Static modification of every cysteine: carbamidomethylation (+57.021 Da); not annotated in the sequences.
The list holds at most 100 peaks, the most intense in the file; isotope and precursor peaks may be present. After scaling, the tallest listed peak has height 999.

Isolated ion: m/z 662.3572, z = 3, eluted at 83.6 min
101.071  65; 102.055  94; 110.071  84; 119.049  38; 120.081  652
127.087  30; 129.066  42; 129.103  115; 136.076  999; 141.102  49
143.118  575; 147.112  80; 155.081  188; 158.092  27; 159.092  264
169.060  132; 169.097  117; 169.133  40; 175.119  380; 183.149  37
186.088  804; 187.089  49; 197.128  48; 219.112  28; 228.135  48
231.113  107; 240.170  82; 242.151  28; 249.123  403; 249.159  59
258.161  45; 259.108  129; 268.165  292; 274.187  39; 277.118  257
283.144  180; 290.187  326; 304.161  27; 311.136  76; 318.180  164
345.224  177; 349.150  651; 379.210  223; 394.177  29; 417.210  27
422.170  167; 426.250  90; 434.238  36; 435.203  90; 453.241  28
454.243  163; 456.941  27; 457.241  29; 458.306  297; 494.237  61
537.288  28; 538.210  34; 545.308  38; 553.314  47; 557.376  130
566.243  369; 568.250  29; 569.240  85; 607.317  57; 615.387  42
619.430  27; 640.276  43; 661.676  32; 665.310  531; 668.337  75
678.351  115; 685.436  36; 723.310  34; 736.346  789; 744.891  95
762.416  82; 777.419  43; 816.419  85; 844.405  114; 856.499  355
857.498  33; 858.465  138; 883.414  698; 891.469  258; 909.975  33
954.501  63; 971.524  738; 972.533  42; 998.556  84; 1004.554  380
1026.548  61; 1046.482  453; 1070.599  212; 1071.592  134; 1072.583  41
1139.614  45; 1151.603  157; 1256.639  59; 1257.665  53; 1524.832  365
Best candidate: GQYIPGLWVDGNQVLAVR [0.99]
Calculated mass: 1984.0530 Da
Precursor mass error: -1.6 ppm
Intensity explained: 37%
From protein: Pyruvate dehydrogenase E1 component subunit alpha (Pdha2, Q9W4H4)
Species: Drosophila melanogaster
Observed mass: 1984.050 Da
Order not shown by the fragments: G1-Q2, P5-W8, G11-N12
What each peak is: y1 = 175.12; y2 = 274.19; y3 = 345.22; y4 = 458.31; y5 = 557.38; y6 = 685.44; y8 = 856.50; y9 = 971.52; y10 = 1070.60; y14++ = 762.42; b2 = 186.09; b3 = 349.15; y9-NH3 = 954.50; b2-NH3 = 169.06; a2 = 158.09; int. IPG = 268.17; int. PGLW = 454.24; int. PGLWV = 553.31; int. PGLWVD = 668.34; Imm-Q = 101.07; Imm-Y = 136.08; Imm-W = 159.09; b2 isotope = 187.09; y8 isotope = 857.50; y9 isotope = 972.53
Apparently also in the isolation window: EFYFAVMMER, 2+, precursor 661.80. Ions: b2 = 277.12; y2 = 304.16; y3 = 435.20; y4 = 566.24; y5 = 665.31; y6 = 736.35; y7 = 883.41; y8 = 1046.48

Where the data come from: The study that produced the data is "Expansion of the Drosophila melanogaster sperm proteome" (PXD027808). Sample: Drosophila melanogaster. Recorded for this sample: strain: w1118; material: sperm from seminal vesicles; time: 7 days old; medium: cornmeal medium. Proteolysis was carried out with trypsin. The peptides were measured on Q Exactive.